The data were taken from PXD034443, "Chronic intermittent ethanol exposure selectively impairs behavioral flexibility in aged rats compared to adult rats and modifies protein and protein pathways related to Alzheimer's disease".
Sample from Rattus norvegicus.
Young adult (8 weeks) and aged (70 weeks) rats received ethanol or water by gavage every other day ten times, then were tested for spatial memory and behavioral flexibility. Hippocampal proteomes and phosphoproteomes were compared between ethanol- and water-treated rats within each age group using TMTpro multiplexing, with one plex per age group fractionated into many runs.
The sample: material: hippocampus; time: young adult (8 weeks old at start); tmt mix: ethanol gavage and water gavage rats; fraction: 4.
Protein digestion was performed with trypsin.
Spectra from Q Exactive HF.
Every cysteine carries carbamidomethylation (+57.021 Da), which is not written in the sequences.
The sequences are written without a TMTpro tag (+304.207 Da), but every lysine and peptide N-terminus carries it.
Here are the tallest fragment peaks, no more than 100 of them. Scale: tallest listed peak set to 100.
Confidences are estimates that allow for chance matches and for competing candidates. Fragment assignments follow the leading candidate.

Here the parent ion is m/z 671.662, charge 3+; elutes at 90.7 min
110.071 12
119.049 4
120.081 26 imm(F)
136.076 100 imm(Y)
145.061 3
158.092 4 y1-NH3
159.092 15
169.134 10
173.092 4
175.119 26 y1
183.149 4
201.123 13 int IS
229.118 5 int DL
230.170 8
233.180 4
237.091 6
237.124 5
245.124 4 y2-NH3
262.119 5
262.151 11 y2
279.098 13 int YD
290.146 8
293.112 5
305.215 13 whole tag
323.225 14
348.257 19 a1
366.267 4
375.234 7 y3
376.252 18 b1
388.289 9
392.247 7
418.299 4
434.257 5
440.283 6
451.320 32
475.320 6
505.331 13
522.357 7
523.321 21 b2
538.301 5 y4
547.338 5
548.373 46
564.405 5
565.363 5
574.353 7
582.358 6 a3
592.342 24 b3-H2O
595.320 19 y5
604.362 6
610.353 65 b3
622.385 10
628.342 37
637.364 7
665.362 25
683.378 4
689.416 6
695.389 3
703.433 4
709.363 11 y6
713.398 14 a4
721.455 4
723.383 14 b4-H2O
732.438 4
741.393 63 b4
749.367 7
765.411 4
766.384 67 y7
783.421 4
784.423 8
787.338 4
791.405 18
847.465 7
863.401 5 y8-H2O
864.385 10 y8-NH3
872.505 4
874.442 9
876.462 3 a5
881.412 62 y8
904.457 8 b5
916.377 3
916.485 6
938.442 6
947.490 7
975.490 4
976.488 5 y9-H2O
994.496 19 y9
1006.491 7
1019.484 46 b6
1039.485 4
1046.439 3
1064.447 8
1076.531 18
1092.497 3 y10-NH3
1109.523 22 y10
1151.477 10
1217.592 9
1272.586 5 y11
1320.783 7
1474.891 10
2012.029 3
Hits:
1. AFSMYDLDGNGYISR [0.99]
Modifications: only the fixed ones | Formula: C83[13C]7H134N20[15N]2O28S | Monoisotopic mass: 2011.9634 Da | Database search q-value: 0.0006 | Residues whose order the peaks leave open: none